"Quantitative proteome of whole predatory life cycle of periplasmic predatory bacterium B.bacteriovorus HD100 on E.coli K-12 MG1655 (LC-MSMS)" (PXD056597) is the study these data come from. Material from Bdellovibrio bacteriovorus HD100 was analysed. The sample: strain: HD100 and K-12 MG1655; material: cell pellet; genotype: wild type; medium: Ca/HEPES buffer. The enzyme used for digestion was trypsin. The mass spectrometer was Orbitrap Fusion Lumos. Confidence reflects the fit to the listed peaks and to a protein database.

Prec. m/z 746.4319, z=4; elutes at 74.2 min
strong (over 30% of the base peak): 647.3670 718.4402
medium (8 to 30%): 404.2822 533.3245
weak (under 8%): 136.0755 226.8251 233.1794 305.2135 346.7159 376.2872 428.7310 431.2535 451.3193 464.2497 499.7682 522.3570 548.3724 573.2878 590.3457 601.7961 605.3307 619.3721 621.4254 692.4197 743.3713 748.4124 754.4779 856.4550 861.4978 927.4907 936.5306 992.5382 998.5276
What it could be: {"(+304.21)-VPPVGYVSEGQLEIDDK(+304.21)PK(+304.21)": 0.60}
Fragment matches:
  136.0755 immonium Y
  305.2135 whole tag
  376.2872 a1
  404.2822 b1
  451.3193 y1
  548.3724 y2
  754.4779 b5
Looks chimeric with: (+304.21)-YGSMIAAM(+15.99)GVEDAVAK(+304.21) (3+, m/z 746.40): y2 522.3570, y3 621.4254, b4 743.3713, b5 856.4550, b6 927.4907, y6 936.5306, b7 998.5276